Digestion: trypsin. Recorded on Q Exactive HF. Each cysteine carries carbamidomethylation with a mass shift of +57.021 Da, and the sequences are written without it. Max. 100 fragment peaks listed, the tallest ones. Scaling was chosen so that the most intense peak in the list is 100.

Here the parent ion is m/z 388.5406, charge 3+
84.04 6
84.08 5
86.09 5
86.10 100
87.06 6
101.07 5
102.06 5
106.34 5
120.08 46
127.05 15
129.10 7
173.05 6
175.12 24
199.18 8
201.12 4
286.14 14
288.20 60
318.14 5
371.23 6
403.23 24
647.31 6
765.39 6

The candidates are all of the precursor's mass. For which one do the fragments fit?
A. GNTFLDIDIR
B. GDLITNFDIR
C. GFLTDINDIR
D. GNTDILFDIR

Candidate B, GDLITNFDIR.

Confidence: 99%
Explained peaks:
86.10,immonium L/I
288.20,y2
120.08,immonium F
175.12,y1
403.23,y3
286.14,b3
87.06,immonium N
647.31,y5-NH3
765.39,y6
173.05,b2